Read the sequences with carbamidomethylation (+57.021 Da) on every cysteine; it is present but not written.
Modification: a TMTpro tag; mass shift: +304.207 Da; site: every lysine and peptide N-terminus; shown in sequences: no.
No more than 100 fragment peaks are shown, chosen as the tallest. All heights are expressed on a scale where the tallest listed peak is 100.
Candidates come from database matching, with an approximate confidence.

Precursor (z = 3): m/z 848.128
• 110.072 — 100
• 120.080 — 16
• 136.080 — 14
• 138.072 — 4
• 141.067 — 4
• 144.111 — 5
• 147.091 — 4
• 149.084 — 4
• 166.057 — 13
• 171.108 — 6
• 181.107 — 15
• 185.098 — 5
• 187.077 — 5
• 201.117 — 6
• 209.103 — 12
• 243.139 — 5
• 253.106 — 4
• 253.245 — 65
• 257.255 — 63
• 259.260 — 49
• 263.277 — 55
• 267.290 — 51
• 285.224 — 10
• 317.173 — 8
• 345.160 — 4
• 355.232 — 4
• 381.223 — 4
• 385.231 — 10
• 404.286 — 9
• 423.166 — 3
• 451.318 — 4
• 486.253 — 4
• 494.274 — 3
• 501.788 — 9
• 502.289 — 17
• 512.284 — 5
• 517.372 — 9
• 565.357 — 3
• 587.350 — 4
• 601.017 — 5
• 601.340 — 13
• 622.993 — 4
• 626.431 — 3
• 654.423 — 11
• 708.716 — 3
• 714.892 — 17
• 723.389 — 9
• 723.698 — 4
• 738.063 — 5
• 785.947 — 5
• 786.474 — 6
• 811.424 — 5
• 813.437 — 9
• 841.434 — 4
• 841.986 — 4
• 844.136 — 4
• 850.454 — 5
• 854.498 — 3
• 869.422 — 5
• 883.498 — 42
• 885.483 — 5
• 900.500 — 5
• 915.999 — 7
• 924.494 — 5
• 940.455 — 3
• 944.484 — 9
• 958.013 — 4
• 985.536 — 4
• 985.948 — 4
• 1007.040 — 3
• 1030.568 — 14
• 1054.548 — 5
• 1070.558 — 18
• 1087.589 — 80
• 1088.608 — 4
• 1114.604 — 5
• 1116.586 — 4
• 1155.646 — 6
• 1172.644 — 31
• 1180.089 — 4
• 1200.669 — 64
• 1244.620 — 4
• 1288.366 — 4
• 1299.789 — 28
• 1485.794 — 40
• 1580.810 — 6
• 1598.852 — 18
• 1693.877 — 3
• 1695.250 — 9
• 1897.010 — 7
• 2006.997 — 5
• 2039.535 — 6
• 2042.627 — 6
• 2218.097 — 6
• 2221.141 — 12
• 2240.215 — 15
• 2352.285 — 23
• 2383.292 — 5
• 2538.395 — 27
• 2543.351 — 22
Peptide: VIHDNFGIVEGLMTTVHAITA
Estimated confidence: 99%
Modifications: only the fixed ones | Molecular formula: C108[13C]7H185N27[15N]2O33S | Intensity explained: 39% | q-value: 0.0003 | Precursor neutral mass: 2541.362 Da | Specificity: one end was not made by the enzyme
Fragment assignments:
  110.072 imm. H
  120.080 imm. F
  385.231 b4^2+
  404.286 b1
  494.274 y5-18
  512.284 y5
  517.372 b2
  626.431 a3
  654.423 b3
  714.892 b10^2+
  813.437 y8
  883.498 b5
  915.999 b14^2+
  944.484 y9
  958.013 b15-17^2+
  1007.040 b16-18^2+
  1030.568 b6
  1070.558 b7-17
  1087.589 b7
  1114.604 y11
  1200.669 b8
  1485.794 b11
  2221.141 b18-18
  2352.285 b19

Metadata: The biological material was derived from Cricetulus griseus. The sample: run type: fraction series; strain: CHO-K1 GS; material: cells; extract: tryptic peptides, high pH reversed-phase fraction; fraction: fraction 1. Digestion: trypsin. Acquired on timsTOF Pro.